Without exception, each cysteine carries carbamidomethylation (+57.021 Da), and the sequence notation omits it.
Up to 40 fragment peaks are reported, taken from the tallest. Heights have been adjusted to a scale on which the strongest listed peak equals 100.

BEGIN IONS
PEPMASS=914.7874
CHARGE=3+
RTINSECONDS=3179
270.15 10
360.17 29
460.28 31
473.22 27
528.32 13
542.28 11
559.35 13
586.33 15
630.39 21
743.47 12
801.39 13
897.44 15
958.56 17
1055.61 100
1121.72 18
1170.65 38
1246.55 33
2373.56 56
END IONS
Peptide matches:
1) [+42.0106]-ATLNPFDLLDDDAEDPSQLAVAIEK, 90%
PTMs: acetylation on the N-terminus; Molecular formula: C120H188N28O45; Monoisotopic mass: 2741.3283 Da; Precursor mass error: +4.4 ppm; Bond coverage: 8 of 24; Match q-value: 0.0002; Species: Arabidopsis thaliana; Precursor neutral mass: 2741.340 Da
Labelled peaks:
- y4, 460.28
- y5 +V, 559.35
- y6 +A, 630.39
- y7 +L, 743.47
- y9 +SQ, 958.56
- y10 +P, 1055.61
- y10 2+, 528.32
- y11 +D, 1170.65
- b7, 801.39
- b8-NH3, 897.44
- internal PFDLL, 586.33

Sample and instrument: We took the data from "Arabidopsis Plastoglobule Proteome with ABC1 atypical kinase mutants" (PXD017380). The sample material stems from Arabidopsis thaliana. Recorded for this sample: strain: Col-0; time: 2.5 weeks growth; medium: soil, 16 hour photoperiod. Digested with trypsin. Instrument used: Q Exactive.